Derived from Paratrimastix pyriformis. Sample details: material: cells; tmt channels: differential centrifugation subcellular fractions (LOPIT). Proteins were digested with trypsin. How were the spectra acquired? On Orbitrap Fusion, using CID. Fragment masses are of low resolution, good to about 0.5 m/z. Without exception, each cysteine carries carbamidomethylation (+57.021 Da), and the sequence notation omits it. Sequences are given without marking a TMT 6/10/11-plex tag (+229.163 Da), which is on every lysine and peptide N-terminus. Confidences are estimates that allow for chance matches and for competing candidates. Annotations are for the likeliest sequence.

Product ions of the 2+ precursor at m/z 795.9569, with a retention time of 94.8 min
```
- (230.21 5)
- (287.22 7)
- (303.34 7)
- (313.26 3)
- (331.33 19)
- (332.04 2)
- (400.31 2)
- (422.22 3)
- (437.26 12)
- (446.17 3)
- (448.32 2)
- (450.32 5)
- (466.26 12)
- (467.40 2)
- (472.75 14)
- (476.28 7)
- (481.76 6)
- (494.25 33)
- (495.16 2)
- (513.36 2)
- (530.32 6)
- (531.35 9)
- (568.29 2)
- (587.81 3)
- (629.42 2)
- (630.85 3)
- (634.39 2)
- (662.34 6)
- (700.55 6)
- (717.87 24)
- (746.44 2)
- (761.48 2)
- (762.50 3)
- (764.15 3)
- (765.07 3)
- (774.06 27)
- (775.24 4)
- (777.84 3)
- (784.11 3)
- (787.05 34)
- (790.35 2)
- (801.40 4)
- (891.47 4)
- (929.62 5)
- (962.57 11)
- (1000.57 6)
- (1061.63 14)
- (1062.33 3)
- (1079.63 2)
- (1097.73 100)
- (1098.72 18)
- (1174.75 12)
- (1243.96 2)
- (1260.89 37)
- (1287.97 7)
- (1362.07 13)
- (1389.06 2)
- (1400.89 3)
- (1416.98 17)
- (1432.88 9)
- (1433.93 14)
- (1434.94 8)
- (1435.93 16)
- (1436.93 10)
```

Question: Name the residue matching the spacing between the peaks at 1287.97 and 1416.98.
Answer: It works out to 129.01, which fits glutamate (E) (residue mass 129.04).

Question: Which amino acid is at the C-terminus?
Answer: Arginine, written R.

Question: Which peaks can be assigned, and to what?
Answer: 1097.73 y10 | 1260.89 y11 | 787.05 p-H2O 2+ | 494.25 b2 | 331.33 b1 | 1098.72 y10 iso1 | 1416.98 b11 | 1061.63 b8 | 466.26 a2 | 1174.75 b9 | 962.57 b7 | 476.28 b2-H2O | 1287.97 b10 | 287.22 y2-NH3 | 303.34 a1 | 662.34 b4 | 700.55 y6 | 1000.57 y9 | 530.32 y4 | 929.62 y8 | 891.47 b6 | 630.85 y11 2+ | 762.50 a5 | 495.16 b2 iso1 | 400.31 y3-NH3 | 634.39 a4 | 629.42 y5 | 513.36 y4-NH3 | 1079.63 y10-H2O

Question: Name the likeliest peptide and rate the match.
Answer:
  TYPAQTAVLLER - 0.99

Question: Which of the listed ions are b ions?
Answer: b1, b2, b4, b6, b7, b8, b9, b10 and b11.

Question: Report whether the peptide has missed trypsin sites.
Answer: No, none.